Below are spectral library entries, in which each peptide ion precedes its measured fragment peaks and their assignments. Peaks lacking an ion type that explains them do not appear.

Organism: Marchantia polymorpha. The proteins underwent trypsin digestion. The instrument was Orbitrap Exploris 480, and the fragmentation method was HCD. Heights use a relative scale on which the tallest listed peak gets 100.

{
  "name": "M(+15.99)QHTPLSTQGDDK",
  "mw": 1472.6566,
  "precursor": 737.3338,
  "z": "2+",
  "mz": [129.1019, 130.0862, 147.1127, 211.1197, 212.1022, 230.1127, 239.1136, 262.1388, 276.1013, 349.1614, 377.1634, 413.1599, 416.1778, 434.1862, 450.2085, 486.2102, 496.1968, 514.2079, 545.2209, 590.7823, 599.7870, 663.2939, 705.3357, 724.3434, 728.3304, 750.3226, 863.4115, 942.4468, 960.4608, 1043.5046, 1061.5114, 1198.5703, 1212.5317],
  "intensity": [17, 8, 15, 3, 7, 4, 24, 25, 7, 12, 5, 21, 3, 16, 9, 8, 8, 18, 5, 24, 7, 11, 14, 4, 9, 19, 7, 7, 100, 5, 35, 17, 4],
  "label": ["y1-H2O", "y1-NH3", "y1", "HT-CO internal", "b2-CH4SO", "TQ internal", "HT internal", "y2", "b2", "b3-CH4SO", "y3", "b3", "y4-H2O", "y4", "b4-CH4SO", "a4", "b4-H2O", "b4", "y5-NH3", "y11-H2O^2+", "y11^2+", "y6", "prec-CH4SO^2+", "b6", "prec-H2O^2+", "y7", "y8", "y9-H2O", "y9", "y10-H2O", "y10", "y11", "b11"]
}
Certainty: firm, 99%

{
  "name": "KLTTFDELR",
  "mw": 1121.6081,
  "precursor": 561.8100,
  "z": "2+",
  "mz": [120.0806, 158.0923, 175.1079, 175.1186, 185.0919, 187.1435, 197.1281, 203.1027, 214.1913, 215.1384, 224.1752, 225.1594, 242.1859, 271.1755, 288.2025, 315.2391, 325.2225, 343.2324, 392.1445, 417.2443, 465.1973, 515.2460, 532.2710, 552.8055, 553.3002, 679.3388, 706.3790, 762.3761, 780.3866, 835.4190, 863.4227, 881.4343, 976.5073, 994.5183],
  "intensity": [2, 2, 1, 14, 1, 2, 4, 1, 3, 1, 6, 5, 9, 2, 18, 1, 10, 2, 1, 14, 1, 1, 6, 6, 4, 14, 1, 1, 27, 1, 6, 100, 5, 51],
  "label": ["immonium F", "y1-NH3", "TT-CO internal", "y1", "TT-H2O internal", "LT-CO internal", "LT-H2O internal", "TT internal", "a2", "LT internal", "b2-H2O", "b2-NH3", "b2", "y2-NH3", "y2", "a3", "b3-H2O", "b3", "FDE internal", "y3", "TTFD internal", "y4-NH3", "y4", "prec-H2O^2+", "prec-NH3^2+", "y5", "b6", "y6-H2O", "y6", "b7", "y7-H2O", "y7", "y8-H2O", "y8"]
}
Certainty: firm, 99%